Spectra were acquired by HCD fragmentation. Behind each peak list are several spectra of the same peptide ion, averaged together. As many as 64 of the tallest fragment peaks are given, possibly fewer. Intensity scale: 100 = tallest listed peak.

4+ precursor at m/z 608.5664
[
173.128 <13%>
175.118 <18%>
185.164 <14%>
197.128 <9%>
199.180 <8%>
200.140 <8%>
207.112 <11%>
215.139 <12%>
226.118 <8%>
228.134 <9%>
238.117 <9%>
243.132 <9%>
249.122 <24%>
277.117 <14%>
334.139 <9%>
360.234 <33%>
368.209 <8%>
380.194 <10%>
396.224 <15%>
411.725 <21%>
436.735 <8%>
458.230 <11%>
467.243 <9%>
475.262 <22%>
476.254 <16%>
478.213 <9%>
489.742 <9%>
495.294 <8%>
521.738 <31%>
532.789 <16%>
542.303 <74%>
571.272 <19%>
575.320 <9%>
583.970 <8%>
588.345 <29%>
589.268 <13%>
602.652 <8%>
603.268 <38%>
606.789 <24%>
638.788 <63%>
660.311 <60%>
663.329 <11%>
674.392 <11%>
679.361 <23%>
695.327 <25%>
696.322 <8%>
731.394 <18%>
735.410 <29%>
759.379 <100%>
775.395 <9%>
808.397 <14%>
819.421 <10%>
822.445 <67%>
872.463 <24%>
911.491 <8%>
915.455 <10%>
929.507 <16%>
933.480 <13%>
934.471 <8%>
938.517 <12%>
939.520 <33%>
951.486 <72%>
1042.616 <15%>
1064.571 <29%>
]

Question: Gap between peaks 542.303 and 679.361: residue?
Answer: The spacing comes out at 137.058. That corresponds to histidine (H), residue mass 137.059.

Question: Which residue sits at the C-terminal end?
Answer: R (arginine).

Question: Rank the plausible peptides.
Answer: LKDAFVGPTLIAYSM[Oxidation]EHPGAAAR
Match probability: 99%

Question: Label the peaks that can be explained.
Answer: 175.118 y1, 226.118 internal PGA, 334.139 internal DAF, 478.213 y9(2+), 489.742 y10-64(2+), 521.738 y10(2+), 542.303 y6, 571.272 y11-64(2+), 575.320 b5, 603.268 y11(2+), 606.789 y12-64(2+), 638.788 y12(2+), 663.329 y13-64(2+), 674.392 b6, 679.361 y7, 695.327 y13(2+), 731.394 b7, 808.397 y8, 911.491 b9-18, 929.507 b9